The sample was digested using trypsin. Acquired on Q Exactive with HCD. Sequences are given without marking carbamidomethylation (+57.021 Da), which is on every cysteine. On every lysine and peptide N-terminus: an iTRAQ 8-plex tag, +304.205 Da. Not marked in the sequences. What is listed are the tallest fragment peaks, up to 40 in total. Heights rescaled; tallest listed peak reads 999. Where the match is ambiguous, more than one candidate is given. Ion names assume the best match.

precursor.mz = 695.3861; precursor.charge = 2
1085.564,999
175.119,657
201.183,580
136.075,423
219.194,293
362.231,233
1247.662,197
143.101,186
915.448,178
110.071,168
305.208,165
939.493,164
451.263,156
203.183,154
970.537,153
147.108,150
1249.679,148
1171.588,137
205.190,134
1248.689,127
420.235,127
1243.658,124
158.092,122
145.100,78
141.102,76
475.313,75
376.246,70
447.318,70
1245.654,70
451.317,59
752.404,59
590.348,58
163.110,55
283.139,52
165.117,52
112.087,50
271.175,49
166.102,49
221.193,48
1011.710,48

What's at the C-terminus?
Arginine (R)

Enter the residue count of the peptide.
9 residues.

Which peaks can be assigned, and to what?
175.12 (y1 +R), 451.26 (y3 +YL), 915.45 (y7), 362.23 (b1 +G), 475.31 (b2 +L), 939.49 (b6), 158.09 (y1-NH3), 271.18 (y2-NH3), 447.32 (a2), 112.09 (immonium R-NH3), 136.08 (immonium Y), 305.21 (intact tag)

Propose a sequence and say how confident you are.
1) GLYTAEYLR - 98%